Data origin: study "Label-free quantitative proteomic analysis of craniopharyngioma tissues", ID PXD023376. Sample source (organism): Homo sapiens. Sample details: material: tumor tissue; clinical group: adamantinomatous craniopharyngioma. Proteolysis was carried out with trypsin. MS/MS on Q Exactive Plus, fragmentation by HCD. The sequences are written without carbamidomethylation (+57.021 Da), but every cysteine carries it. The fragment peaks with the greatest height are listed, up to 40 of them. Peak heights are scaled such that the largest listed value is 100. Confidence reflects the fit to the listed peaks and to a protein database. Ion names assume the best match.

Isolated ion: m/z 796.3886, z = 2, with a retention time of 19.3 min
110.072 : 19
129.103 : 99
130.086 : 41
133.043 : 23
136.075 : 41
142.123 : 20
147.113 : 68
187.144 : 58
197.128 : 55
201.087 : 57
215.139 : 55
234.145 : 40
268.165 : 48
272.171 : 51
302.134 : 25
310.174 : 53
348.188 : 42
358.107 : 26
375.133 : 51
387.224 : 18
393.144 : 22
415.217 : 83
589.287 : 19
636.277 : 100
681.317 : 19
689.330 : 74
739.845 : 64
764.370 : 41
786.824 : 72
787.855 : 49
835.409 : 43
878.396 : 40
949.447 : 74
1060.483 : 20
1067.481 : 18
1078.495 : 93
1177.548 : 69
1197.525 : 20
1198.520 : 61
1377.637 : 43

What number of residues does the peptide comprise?
It contains 14 residues.

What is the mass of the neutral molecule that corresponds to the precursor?
1590.763 Da; that is (m/z − 1.00728) times 2.

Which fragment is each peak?
| m/z | ion |
|---|---|
| 147.11 | y1 +K |
| 234.15 | y2 +S |
| 348.19 | y3 +N |
| 636.28 | y5 +CQ |
| 764.37 | y6 +K |
| 835.41 | y7 +A |
| 949.45 | y8 +N |
| 1078.50 | y9 +E |
| 1177.55 | y10 +V |
| 589.29 | y10^2+ |
| 1377.64 | y12 +AE |
| 689.33 | y12^2+ |
| 739.85 | y13^2+ +T |
| 215.14 | b2 +LT |
| 415.22 | b4 +AE |
| 129.10 | y1-H2O |
| 130.09 | y1-NH3 |
| 1060.48 | y9-H2O |
| 197.13 | b2-H2O |
| 268.17 | b3-H2O |
| 187.14 | a2 |
| 387.22 | a4 |
| 201.09 | internal AE |
| 302.13 | internal TAE |
| 133.04 | C(cam) immonium |

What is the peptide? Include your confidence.
LTAEVENAKCQNSK
Reliability: firm

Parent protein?
Keratin, type II cuticular Hb3 (KRT83, P78385), residues 337 to 350 (other genes whose proteins hold it: 3).

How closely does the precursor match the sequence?
Compared with the calculated m/z (796.3909), the error amounts to -2.8 ppm.